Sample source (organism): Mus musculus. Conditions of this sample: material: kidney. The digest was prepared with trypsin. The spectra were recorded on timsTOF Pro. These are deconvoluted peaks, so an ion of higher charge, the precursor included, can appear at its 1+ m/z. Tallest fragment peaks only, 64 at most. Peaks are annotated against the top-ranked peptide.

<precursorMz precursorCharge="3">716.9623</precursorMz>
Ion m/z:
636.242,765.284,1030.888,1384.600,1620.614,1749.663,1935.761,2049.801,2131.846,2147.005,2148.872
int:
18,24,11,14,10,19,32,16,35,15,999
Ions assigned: 2148.872: parent | 1935.761: y15 | 765.284: y6 | 1749.663: y14 | 636.242: y5 | 2049.801: y16 | 1384.600: b11 | 1620.614: y13
Peptide candidates: {"VNK[+58.0055]EC[+57.0215]C[+57.0215]HGDLLEC[+57.0215]ADDR": "40%"}
Measured neutral mass: 2147.865 Da